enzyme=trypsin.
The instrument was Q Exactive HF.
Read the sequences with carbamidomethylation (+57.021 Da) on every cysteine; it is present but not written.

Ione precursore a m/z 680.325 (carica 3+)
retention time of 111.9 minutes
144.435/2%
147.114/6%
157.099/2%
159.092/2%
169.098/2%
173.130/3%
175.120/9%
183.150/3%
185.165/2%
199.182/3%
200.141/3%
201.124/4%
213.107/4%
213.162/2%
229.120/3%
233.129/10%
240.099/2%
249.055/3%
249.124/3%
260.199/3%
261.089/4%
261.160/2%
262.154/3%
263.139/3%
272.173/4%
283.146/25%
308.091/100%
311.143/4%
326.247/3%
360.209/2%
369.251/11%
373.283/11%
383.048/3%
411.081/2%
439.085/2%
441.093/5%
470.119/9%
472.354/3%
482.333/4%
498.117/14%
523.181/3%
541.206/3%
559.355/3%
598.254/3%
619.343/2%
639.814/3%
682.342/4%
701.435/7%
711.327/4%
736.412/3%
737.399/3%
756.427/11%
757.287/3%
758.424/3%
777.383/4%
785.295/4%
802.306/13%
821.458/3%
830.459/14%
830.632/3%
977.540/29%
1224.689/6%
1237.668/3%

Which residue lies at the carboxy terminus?
K, that is, lysine.

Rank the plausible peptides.
FYFDDNPYFENDVLIK, 99%

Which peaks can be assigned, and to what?
y1 (147.114); y2 (260.199); y3 (373.283); y4 (472.354); y6 (701.435); y7 (830.459); y8 (977.540); y10 (1237.668); y10^2 (619.343); b2 (311.143); b6 (802.306); b6-NH3 (785.295); a2 (283.146); internal VLI (326.247)